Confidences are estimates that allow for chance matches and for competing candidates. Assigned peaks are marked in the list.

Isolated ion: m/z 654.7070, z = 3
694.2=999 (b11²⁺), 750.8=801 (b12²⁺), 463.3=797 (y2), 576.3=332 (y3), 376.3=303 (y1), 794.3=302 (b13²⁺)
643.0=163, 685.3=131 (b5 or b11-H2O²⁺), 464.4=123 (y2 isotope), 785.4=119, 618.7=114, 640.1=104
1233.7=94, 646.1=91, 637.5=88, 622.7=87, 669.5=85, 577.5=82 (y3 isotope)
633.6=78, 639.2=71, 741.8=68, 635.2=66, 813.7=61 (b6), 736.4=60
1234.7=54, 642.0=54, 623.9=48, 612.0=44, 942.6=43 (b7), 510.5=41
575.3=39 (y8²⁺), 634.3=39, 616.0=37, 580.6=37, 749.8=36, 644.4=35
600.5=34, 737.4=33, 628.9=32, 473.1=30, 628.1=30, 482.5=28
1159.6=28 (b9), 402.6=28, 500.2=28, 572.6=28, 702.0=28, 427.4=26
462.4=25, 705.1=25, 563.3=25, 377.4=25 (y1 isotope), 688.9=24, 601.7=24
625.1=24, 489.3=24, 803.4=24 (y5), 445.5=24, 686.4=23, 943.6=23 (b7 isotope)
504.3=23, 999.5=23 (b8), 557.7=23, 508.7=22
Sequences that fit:
1. [TMT6plex]-VGSVLQEGC[Carbamidomethyl]GK[Acetyl]ISK[TMT6plex] (0.99)
Monoisotopic mass: 1961.1021 Da
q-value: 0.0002
Protein match: Succinate dehydrogenase [ubiquinone] flavoprotein subunit, mitochondrial (SDHA, P31040)
Position in protein: 528-541
Protein's organism: Homo sapiens

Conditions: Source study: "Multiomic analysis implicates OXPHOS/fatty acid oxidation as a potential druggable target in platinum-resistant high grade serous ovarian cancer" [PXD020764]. Origin (species): Homo sapiens. Sample details: material: cells; health: high grade serous ovarian cancer; extract: acetyl-lysine peptide enrichment (acetylome); multiplexed conditions: cell line pairs (platinum-sensitive and resistant), carboplatin 8 h, 24 h or vehicle, plus bridge channel. Cleaved with trypsin. Acquisition details: instrument Orbitrap Fusion, fragmentation CID. Fragment tolerance: 0.5 m/z.